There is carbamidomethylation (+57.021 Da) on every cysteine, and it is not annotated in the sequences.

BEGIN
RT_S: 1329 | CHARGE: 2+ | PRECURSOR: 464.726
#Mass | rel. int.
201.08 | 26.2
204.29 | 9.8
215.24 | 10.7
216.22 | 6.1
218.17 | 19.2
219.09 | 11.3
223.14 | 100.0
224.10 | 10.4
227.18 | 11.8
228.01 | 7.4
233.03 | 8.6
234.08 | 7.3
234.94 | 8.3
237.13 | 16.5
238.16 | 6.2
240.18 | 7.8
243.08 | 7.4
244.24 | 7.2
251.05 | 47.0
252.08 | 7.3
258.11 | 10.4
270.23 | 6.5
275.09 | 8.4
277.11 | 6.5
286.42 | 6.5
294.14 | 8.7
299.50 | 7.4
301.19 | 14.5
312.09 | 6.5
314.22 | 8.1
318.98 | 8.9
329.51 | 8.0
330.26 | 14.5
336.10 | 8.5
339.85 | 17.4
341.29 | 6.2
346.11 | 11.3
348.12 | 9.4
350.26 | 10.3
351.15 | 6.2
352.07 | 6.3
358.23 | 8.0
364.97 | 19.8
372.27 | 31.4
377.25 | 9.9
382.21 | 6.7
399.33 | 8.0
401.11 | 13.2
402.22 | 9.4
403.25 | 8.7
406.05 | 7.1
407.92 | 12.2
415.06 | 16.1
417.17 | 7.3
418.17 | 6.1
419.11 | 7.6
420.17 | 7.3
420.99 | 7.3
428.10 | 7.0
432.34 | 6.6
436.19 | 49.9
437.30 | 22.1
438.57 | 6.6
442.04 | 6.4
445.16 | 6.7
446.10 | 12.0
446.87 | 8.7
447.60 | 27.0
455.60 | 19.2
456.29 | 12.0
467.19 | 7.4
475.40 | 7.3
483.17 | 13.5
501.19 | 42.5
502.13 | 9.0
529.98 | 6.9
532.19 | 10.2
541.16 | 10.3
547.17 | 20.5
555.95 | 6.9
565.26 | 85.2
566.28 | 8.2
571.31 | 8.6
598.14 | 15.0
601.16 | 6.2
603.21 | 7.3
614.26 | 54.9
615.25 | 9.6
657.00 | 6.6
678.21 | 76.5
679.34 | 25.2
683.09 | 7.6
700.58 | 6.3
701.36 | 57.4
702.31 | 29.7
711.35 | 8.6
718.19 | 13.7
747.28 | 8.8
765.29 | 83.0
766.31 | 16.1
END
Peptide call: YSIEAM(ox)AK [99%]
Formula: C40H65N9O14S
Calculated mass: 927.4372 Da
Matched intensity: 39%
Precursor neutral mass: 927.437 Da
Order taken from the database: A5-M6, A7-K8
Identified fragments: 218.17 is y2 | 436.19 is y4 | 565.26 is y5 | 678.21 is y6 | 765.29 is y7 | 251.05 is b2 | 201.08 is y2-NH3 | 348.12 is y3-NH3 | 419.11 is y4-NH3 | 747.28 is y7-H2O | 233.03 is b2-H2O | 346.11 is b3-H2O | 223.14 is a2 | 336.10 is a3 | 455.60 is parent-H2O^2 | 566.28 is y5 iso1 | 679.34 is y6 iso1 | 766.31 is y7 iso1

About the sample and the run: organism=Bacillus subtilis subsp. subtilis NCIB 3610 = ATCC 6051 = DSM 10. The peptides come from proteins digested with trypsin. The method of fragmentation was HCD. The fragment scans are low resolution (about ±0.5 m/z).